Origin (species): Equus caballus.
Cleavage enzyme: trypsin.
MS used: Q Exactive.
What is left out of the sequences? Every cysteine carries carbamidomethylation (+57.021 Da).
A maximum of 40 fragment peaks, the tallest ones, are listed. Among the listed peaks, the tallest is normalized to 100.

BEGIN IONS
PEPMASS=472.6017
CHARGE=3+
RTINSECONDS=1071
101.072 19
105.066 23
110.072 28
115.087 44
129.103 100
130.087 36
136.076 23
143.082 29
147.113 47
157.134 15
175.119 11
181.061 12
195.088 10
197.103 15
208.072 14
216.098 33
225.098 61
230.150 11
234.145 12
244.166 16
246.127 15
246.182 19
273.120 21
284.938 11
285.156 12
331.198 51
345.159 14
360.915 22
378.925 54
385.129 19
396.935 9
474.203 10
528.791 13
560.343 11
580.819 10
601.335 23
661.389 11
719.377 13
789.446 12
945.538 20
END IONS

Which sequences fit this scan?
* AAISQGVQTTKPSK, confident, 99%

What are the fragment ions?
129.103 is y1-H2O+, 331.198 is y3+, 147.113 is y1+, 115.087 is a2+, 130.087 is y1-NH3+, 143.082 is b2+, 273.120 is int. SQG, 945.538 is y9+, 101.072 is imm Q, 528.791 is y10-NH3++, 789.446 is y7+, 285.156 is int. QGV, 234.145 is y2+, 230.150 is y4++, 661.389 is y6+, 560.343 is y5+, 580.819 is y11++

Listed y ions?
y1, y2, y3, y4, y5, y6, y7, y9 and y11.

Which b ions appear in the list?
b2.